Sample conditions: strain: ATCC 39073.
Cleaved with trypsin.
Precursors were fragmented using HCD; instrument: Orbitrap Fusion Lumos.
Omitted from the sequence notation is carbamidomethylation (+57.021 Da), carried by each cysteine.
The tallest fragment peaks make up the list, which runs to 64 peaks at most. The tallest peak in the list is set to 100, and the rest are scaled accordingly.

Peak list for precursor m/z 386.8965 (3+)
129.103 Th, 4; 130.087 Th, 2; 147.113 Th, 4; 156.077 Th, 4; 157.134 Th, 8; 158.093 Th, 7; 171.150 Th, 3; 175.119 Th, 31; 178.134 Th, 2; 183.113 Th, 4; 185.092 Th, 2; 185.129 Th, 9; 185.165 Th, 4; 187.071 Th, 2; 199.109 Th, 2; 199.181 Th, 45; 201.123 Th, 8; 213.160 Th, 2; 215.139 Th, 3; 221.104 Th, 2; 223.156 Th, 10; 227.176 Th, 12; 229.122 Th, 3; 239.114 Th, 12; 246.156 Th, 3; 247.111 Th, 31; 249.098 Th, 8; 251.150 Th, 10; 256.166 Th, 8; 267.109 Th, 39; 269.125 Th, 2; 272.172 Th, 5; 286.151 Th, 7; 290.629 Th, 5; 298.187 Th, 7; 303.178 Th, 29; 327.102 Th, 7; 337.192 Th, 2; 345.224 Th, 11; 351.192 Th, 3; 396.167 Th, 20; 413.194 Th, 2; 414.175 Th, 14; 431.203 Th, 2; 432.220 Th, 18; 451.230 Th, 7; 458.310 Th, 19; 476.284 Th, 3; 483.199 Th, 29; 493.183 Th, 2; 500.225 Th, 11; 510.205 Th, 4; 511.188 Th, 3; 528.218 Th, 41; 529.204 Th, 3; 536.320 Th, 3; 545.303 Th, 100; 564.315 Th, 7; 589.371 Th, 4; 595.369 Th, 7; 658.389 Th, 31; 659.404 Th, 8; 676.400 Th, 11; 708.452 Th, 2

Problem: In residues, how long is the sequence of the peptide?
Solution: 10 amino acid residues.

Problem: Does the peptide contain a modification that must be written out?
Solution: Nope.

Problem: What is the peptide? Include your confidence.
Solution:
1) HLAELHLVAR (99%)

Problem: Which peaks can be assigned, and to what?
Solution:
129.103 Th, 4 [?]; 130.087 Th, 2 [?]; 147.113 Th, 4 [?]; 156.077 Th, 4 [?]; 157.134 Th, 8 [?]; 158.093 Th, 7 [y1-NH3]; 171.150 Th, 3 [?]; 175.119 Th, 31 [y1]; 178.134 Th, 2 [?]; 183.113 Th, 4 [?]; 185.092 Th, 2 [?]; 185.129 Th, 9 [?]; 185.165 Th, 4 [?]; 187.071 Th, 2 [?]; 199.109 Th, 2 [?]; 199.181 Th, 45 [?]; 201.123 Th, 8 [?]; 213.160 Th, 2 [?]; 215.139 Th, 3 [?]; 221.104 Th, 2 [?]; 223.156 Th, 10 [a2]; 227.176 Th, 12 [?]; 229.122 Th, 3 [?]; 239.114 Th, 12 [?]; 246.156 Th, 3 [y2]; 247.111 Th, 31 [?]; 249.098 Th, 8 [?]; 251.150 Th, 10 [b2]; 256.166 Th, 8 [?]; 267.109 Th, 39 [?]; 269.125 Th, 2 [?]; 272.172 Th, 5 [?]; 286.151 Th, 7 [?]; 290.629 Th, 5 [?]; 298.187 Th, 7 [y5^2]; 303.178 Th, 29 [?]; 327.102 Th, 7 [?]; 337.192 Th, 2 [?]; 345.224 Th, 11 [y3]; 351.192 Th, 3 [b6^2]; 396.167 Th, 20 [?]; 413.194 Th, 2 [?]; 414.175 Th, 14 [?]; 431.203 Th, 2 [?]; 432.220 Th, 18 [?]; 451.230 Th, 7 [b4]; 458.310 Th, 19 [y4]; 476.284 Th, 3 [?]; 483.199 Th, 29 [?]; 493.183 Th, 2 [?]; 500.225 Th, 11 [?]; 510.205 Th, 4 [?]; 511.188 Th, 3 [?]; 528.218 Th, 41 [?]; 529.204 Th, 3 [?]; 536.320 Th, 3 [a5]; 545.303 Th, 100 [?]; 564.315 Th, 7 [b5]; 589.371 Th, 4 [?]; 595.369 Th, 7 [y5]; 658.389 Th, 31 [?]; 659.404 Th, 8 [?]; 676.400 Th, 11 [?]; 708.452 Th, 2 [y6]

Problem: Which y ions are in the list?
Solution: y1, y2, y3, y4, y5 and y6.

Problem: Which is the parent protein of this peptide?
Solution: ATP-dependent zinc metalloprotease FtsH (ftsH, Q2RM95), residues 570 to 579 (not unique: other genes encoding it, 1).

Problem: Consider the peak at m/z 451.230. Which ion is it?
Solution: What appears at m/z 451.230 is b4, namely the first 4 residues (HLAE), charge 1+.

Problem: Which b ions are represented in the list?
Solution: b2, b4, b5 and b6.